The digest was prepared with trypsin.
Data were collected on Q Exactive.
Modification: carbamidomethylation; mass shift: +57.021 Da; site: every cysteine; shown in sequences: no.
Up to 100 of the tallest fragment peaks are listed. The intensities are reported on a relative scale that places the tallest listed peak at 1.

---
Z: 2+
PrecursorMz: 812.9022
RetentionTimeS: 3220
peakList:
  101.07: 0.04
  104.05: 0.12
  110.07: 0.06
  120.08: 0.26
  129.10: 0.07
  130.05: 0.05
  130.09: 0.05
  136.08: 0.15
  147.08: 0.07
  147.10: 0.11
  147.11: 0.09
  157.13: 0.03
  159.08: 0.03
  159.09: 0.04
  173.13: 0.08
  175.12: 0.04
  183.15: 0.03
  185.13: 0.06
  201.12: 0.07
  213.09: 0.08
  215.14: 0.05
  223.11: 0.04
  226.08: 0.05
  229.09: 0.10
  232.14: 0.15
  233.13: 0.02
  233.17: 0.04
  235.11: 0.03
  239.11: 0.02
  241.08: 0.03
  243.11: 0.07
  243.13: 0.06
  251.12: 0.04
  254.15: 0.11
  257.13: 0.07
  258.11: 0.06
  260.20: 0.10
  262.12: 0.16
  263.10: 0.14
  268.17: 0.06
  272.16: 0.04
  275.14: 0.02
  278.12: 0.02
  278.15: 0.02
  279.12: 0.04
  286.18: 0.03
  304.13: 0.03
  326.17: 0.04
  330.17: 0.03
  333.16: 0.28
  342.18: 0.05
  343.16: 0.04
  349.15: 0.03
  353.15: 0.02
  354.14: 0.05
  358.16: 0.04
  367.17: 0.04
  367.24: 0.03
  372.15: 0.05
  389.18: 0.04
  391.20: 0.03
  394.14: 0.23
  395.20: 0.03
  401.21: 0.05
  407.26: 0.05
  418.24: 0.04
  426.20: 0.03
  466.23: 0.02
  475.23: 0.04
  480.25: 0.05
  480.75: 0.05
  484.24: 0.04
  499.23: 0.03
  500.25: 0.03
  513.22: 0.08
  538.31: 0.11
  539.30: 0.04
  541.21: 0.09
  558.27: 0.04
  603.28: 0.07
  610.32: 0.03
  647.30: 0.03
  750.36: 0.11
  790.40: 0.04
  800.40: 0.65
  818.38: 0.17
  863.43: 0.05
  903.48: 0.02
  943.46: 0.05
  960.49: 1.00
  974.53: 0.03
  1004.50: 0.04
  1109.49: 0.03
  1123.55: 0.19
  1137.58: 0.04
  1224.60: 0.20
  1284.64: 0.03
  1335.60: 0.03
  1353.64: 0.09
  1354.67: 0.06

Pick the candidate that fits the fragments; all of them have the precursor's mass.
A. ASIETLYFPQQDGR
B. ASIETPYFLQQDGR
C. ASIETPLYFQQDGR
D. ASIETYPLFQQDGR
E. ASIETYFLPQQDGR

Selected: D, ASIETYPLFQQDGR. Counting the matched b and y ions gives 9 for A, 10 for B, 10 for C, 13 for D and 11 for E.

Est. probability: 99%
Fragment assignments: imm Q at 101.07, imm F at 120.08, imm Y at 136.08, b2 at 159.08, y1 at 175.12, y2 at 232.14, b3-18 at 254.15, b3 at 272.16, SIE internal at 330.17, QQD internal at 372.15, y4 at 475.23, y8^2 at 480.75, b5-18 at 484.24, y5 at 603.28, b6-18 at 647.30, y6 at 750.36, y7 at 863.43, y8-17 at 943.46, y8 at 960.49, b9-18 at 1004.50, y9 at 1123.55, y10 at 1224.60, y11 at 1353.64